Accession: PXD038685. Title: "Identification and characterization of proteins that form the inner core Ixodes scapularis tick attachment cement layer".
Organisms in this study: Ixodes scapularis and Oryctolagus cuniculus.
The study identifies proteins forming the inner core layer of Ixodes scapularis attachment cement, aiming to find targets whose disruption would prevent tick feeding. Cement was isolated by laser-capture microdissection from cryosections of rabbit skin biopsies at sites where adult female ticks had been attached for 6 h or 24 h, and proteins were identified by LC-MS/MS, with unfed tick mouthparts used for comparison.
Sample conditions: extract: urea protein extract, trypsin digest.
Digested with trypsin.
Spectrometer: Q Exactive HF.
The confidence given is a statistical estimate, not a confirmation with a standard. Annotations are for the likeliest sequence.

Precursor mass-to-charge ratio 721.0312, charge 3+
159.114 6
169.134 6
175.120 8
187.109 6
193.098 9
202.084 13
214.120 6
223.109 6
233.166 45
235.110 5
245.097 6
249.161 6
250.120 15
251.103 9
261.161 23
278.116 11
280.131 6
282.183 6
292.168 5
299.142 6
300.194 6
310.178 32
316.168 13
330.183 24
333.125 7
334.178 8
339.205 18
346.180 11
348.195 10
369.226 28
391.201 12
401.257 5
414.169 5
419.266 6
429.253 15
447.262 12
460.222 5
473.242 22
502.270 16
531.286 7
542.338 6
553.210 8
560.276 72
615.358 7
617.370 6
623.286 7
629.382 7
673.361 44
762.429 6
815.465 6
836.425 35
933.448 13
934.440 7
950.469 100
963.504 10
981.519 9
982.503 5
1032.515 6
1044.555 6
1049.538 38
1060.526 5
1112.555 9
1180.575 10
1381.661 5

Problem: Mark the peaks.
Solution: 310.178 y2, 473.242 y3, 560.276 y4, 673.361 y5, 836.425 y6, 950.469 y7, 1049.538 y8, 1180.575 y9, 1381.661 y11, 261.161 b2, 348.195 b3, 447.262 b4, 617.370 b6, 981.519 b9, 1112.555 b10, 292.168 y2-H2O, 933.448 y7-NH3, 1032.515 y8-NH3, 330.183 b3-H2O, 429.253 b4-H2O, 542.338 b5-H2O, 762.429 b7-H2O, 963.504 b9-H2O, 233.166 a2, 419.266 a4, 159.114 SV-CO internal, 187.109 SV internal, 202.084 SN internal, 214.120 VN internal, 223.109 YS-CO internal, 235.110 FS internal, 250.120 NY-CO internal, 251.103 YS internal, 278.116 NY internal, 282.183 SVL-H2O internal, 300.194 SVL internal, 316.168 FSV-H2O internal, 333.125 SNM internal, 334.178 FSV internal, 391.201 NYI internal, 414.169 SYY internal

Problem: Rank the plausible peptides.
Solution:
* IFSVLGYSNMVNYISYYK (99%)

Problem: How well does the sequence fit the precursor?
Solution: The theoretical value, m/z 721.0273, yields a relative error of +5.4 ppm.

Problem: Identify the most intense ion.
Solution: m/z 950.469 is assigned as y7, that is, the last 7 residues (NYISYYK), charge 1+.

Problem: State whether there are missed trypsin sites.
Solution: No, none.

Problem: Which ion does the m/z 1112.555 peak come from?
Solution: The peak at m/z 1112.555 belongs to b10, i.e. the first 10 residues (IFSVLGYSNM), charge 1+.